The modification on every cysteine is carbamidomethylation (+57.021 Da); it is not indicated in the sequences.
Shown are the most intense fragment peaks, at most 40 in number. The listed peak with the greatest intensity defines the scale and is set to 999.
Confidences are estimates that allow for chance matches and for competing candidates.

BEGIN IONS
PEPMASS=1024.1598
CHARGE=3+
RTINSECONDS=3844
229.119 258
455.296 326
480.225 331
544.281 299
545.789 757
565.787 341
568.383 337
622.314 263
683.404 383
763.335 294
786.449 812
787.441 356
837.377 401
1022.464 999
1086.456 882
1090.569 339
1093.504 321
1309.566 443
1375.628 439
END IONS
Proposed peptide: KQVVIDGETCLLDILDTAGQEEYSAM[Oxidation]R
Certainty: highly likely, 90%
Modified residues: oxidation on M26
Molecular formula: C129H212N34O48S2
Precursor error: -1.9 ppm
Cleavages seen: 7 of 26
Precursor neutral mass: 3069.458 Da
Fragment annotation:
mz,ion
455.296,b4
480.225,y4
565.787,b10(2+)
568.383,b5
622.314,b11(2+)
683.404,b6
837.377,y7-CH4SO
1086.456,y9
1309.566,y12-CH4SO

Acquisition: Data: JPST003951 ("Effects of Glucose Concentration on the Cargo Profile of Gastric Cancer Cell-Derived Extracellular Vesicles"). The sample was sourced from Mus musculus. Recorded for this sample: strain: GAN-KP gastric cancer cells; material: extracellular vesicles from conditioned medium. Enzyme used for proteolysis: trypsin. Mass spectrometer: Q Exactive.